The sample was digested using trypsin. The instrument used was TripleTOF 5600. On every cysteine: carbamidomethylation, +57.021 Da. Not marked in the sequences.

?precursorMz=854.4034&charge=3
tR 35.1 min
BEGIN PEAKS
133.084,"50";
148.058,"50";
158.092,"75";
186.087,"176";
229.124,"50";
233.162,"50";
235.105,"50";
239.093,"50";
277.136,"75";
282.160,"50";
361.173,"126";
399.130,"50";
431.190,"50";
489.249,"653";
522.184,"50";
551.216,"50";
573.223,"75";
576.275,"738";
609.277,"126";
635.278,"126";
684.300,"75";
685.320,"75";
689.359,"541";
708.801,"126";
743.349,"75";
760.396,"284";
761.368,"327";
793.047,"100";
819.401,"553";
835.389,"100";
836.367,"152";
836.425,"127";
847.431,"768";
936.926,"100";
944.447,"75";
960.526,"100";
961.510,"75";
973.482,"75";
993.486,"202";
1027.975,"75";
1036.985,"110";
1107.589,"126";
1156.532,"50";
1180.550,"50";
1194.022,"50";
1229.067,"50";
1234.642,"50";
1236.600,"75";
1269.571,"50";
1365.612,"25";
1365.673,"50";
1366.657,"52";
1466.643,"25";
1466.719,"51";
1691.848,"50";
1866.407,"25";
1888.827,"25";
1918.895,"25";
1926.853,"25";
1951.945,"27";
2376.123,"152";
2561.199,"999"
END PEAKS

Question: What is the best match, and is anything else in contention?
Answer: NAPNM(+15.99)VDIHSTEEFLSALSGAGER
Posterior probability: 99%
Alternative assignments: n/a

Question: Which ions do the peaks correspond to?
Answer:
mz,ion
158.092,a2
186.087,b2
489.249,y5
576.275,y6
689.359,y7
760.396,y8
847.431,y9
936.926,b17++
960.526,y10
993.486,b18++
1027.975,b19-H2O++
1036.985,b19++
1107.589,y11
1194.022,b23++
1236.600,y12
1365.673,y13
1466.719,y14
1918.895,y18
2376.123,y22
2561.199,parent

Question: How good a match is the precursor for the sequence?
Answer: The computed m/z is 854.4027; the error is therefore +0.8 ppm.

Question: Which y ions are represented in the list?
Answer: y5, y6, y7, y8, y9, y10, y11, y12, y13, y14, y18 and y22.